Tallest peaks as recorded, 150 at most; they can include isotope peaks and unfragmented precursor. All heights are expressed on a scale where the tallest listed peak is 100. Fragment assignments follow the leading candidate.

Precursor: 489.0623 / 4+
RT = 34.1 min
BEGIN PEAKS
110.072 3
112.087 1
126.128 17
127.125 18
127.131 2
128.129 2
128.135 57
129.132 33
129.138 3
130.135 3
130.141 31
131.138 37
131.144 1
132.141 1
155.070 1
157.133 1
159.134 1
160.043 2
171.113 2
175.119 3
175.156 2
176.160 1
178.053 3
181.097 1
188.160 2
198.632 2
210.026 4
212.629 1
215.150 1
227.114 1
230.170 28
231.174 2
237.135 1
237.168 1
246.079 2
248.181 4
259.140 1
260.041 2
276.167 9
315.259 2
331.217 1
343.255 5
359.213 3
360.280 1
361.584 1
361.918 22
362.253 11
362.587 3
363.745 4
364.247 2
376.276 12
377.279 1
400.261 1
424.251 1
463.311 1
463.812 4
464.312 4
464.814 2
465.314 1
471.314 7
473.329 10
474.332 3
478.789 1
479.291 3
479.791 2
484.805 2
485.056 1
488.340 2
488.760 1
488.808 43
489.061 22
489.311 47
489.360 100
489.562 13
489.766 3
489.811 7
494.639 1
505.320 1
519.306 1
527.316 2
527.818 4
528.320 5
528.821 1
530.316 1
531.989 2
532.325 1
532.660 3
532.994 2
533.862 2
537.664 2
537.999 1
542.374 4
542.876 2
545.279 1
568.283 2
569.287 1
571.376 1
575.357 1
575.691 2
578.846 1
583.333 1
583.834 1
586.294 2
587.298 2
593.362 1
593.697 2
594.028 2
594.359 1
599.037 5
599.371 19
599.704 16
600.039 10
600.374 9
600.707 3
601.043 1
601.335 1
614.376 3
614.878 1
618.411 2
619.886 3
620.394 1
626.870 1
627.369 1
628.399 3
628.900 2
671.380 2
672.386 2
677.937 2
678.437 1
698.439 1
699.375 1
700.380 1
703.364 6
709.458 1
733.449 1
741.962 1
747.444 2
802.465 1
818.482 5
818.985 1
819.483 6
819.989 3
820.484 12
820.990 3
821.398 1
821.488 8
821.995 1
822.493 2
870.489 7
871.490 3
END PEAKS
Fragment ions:
- 376.276: y1+
- 473.329: y2+
- 237.168: y2++
- 363.745: y4++
- 542.374: y5++
- 361.918: y5+++
- 400.261: y6+++
- 628.399: y7++
- 677.937: y8++
- 741.962: y9++
- 537.664: y10+++
- 343.255: b1+
- 471.314: b2+
- 599.371: b3+
- 698.439: b4+
- 870.489: b6+
- 614.376: b7++
- 709.458: y4-NH3+
- 533.862: y5-NH3++
- 619.886: y7-NH3++
- 733.449: y9-NH3++
- 315.259: a1+
- 571.376: a3+
- 484.805: parent-NH3++++
- 489.061: parent++++
- 530.316: int(GDK(tmt))
- 627.369: int(GDK(tmt)P)
- 112.087: immonium R-NH3
- 230.170: whole tag
- 126.128: reporter ion
- 127.125: reporter ion
- 127.131: reporter ion
- 128.129: reporter ion
- 128.135: reporter ion
- 129.132: reporter ion
- 129.138: reporter ion
- 130.135: reporter ion
- 130.141: reporter ion
- 131.138: reporter ion
- 131.144: reporter ion
- 132.141: reporter ion 13C
- 231.174: whole tag 13C
- 362.253: y5+++ 13C
- 362.587: y5+++ 13C2
- 364.247: y4++ 13C
- 377.279: y1+ 13C
- 474.332: y2+ 13C
- 485.056: parent-NH3++++ 13C
- 489.311: parent++++ 13C
- 489.562: parent++++ 13C2
- 489.811: parent++++ 13C3
- 537.999: y10+++ 13C
- 542.876: y5++ 13C
- 600.374: b3+ 13C
- 614.878: b7++ 13C
- 628.900: y7++ 13C
- 678.437: y8++ 13C
- 871.490: b6+ 13C
Best hit: (tmt)-LQQVGDK(tmt)PRPK(tmt)
Confidence: confident
Calculated monoisotopic mass: 1952.2140 Da
Precursor error: +3.1 ppm
Share of listed intensity explained: 57%
Bond coverage: 9 of 10
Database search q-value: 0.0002

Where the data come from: The sample was digested using trypsin.